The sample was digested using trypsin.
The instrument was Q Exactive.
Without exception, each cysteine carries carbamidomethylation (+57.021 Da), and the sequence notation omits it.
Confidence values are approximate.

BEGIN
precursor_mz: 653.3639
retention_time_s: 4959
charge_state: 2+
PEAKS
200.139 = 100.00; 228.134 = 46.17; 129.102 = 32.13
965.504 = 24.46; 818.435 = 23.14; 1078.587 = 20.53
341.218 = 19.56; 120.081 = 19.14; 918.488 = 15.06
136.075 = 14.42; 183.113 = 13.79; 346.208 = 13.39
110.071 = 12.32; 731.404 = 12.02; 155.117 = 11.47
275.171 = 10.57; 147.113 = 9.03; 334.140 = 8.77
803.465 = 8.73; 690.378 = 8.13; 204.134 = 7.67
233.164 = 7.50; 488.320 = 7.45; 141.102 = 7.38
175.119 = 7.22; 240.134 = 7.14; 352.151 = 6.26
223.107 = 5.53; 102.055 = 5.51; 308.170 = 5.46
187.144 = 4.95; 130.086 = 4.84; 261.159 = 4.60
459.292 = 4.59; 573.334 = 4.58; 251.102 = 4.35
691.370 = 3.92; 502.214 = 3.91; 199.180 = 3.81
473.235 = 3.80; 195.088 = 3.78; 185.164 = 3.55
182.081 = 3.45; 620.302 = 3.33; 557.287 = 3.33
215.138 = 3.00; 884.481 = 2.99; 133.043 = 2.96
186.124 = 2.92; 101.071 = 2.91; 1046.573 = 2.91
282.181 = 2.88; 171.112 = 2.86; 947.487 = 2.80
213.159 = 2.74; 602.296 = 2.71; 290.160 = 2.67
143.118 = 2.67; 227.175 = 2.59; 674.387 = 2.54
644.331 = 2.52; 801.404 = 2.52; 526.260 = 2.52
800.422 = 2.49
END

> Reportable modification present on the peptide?
No, none.

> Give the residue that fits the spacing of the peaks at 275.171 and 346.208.
The observed gap, 71.037, agrees with the residue mass of alanine (A), 71.037.

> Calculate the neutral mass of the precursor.
A neutral mass of 1304.713 Da follows from (m/z − 1.00728) × 2.

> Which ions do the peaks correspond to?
{"200.139": "a(2)", "228.134": "b(2)", "129.102": "y(1)-H2O", "965.504": "y(10)", "818.435": "y(9)", "1078.587": "y(11)", "341.218": "b(3)", "120.081": "imm F", "346.208": "y(4)", "731.404": "y(8)", "275.171": "y(3)", "147.113": "y(1)", "204.134": "y(2)", "233.164": "int LF-CO", "130.086": "y(1)-NH3", "261.159": "int LF", "459.292": "y(5)", "573.334": "y(6)", "199.180": "int IL-CO", "186.124": "y(2)-H2O", "947.487": "y(10)-H2O", "227.175": "int IL", "674.387": "y(7)", "801.404": "y(9)-NH3", "800.422": "y(9)-H2O"}

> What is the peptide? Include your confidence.
NILFSGTNIAAGK [high, 99%]

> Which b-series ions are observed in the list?
b2 and b3.